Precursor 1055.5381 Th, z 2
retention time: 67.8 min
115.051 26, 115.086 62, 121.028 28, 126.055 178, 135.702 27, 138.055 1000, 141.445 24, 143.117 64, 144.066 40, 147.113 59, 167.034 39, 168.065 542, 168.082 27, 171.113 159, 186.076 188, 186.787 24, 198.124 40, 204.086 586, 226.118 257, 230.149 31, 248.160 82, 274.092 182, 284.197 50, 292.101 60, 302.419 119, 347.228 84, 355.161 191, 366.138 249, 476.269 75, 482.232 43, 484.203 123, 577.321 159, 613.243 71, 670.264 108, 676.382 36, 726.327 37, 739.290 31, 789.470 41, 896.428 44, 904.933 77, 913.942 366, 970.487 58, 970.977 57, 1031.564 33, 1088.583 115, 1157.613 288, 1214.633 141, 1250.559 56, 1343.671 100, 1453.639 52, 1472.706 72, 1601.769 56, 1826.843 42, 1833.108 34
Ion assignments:
mz,ion
143.117,a2
147.113,y1
171.113,b2
230.149,y2-H2O
248.160,y2
284.197,b3
347.228,y3
355.161,int PQE
476.269,y4
484.203,int PQEE
577.321,y5
613.243,int PQEEE
670.264,int PQEEEG
676.382,y6
789.470,y7
896.428,b8
904.933,y18-H2O++
913.942,y18++
970.487,y19++
1031.564,y10
1088.583,y11
1157.613,y12
1214.633,y13
1343.671,y14
1472.706,y15
1601.769,y16
1826.843,y18
Possible peptides:
1. AVLPQEEEGS(-18.01)GGGQLVTEVTK (confidence 0.90)
Chemical formula: C90H148N24O34
Monoisotopic mass: 2109.0590 Da
Organism: Homo sapiens
Neutral mass: 2109.062 Da

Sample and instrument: The biological source of the sample is Homo sapiens. The sample: material: synovial fluid; clinical group: knee osteoarthritis. The protein sample was treated with trypsin for digestion. The measurements used Q Exactive HF-X as the mass spectrometer and HCD for fragmentation.